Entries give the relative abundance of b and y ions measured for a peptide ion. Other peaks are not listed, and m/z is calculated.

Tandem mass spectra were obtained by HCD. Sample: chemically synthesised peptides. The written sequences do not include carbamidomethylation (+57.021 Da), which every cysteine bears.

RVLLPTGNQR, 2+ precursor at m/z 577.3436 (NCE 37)
175.119/76 <y(1)>;256.177/6 <b(2)>;303.178/10 <y(2)>;336.675/9 <y(6)++>;369.261/17 <b(3)>;
474.242/11 <y(4)>;482.345/79 <b(4)>;575.290/6 <y(5)>;672.342/100 <y(6)>;680.445/14 <b(6)>;
737.467/24 <b(7)>;785.426/35 <y(7)>;851.510/32 <b(8)>;898.510/57 <y(8)>;979.568/14 <b(9)>;
997.579/65 <y(9)>

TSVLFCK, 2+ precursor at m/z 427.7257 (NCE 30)
147.113/24 <y(1)>;189.087/47 <b(2)>;284.152/3 <y(4)++>;288.155/7 <b(3)>;307.143/92 <y(2)>;
454.212/86 <y(3)>;567.296/100 <y(4)>;666.364/66 <y(5)>;753.396/32 <y(6)>

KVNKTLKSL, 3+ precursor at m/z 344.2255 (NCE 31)
132.102/73 <y(1)>;219.134/67 <y(2)>;228.171/13 <b(2)>;342.214/47 <b(3)>;345.231/13 <y(6)++>;
347.229/100 <y(3)>;402.253/40 <y(7)++>;406.771/20 <b(7)++>;450.287/13 <b(8)++>;451.787/33 <y(8)++>;
460.313/73 <y(4)>;470.309/27 <b(4)>;561.361/27 <y(5)>;571.356/7 <b(5)>;684.440/20 <b(6)>;
689.456/13 <y(6)>;803.499/7 <y(7)>

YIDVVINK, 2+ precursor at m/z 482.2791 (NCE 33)
147.113/12 <y(1)>;261.156/69 <y(2)>;277.155/18 <b(2)>;374.240/56 <y(3)>;392.182/20 <b(3)>;
473.308/28 <y(4)>;491.250/3 <b(4)>;572.377/18 <y(5)>;687.404/100 <y(6)>;800.488/18 <y(7)>

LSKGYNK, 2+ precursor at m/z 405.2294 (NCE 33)
147.113/49 <y(1)>;201.123/12 <b(2)>;261.156/37 <y(2)>;305.171/13 <y(5)++>;348.687/28 <y(6)++>;
386.240/4 <b(4)>;424.219/14 <y(3)>;481.241/100 <y(4)>;609.336/40 <y(5)>;696.367/83 <y(6)>

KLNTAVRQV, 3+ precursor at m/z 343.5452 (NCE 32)
118.086/6 <y(1)>;229.142/1 <b(4)++>;242.186/7 <b(2)>;246.145/4 <y(2)>;356.229/14 <b(3)>;
392.245/3 <b(7)++>;402.246/65 <y(3)>;457.277/18 <b(4)>;501.314/100 <y(4)>;528.314/4 <b(5)>;
572.352/14 <y(5)>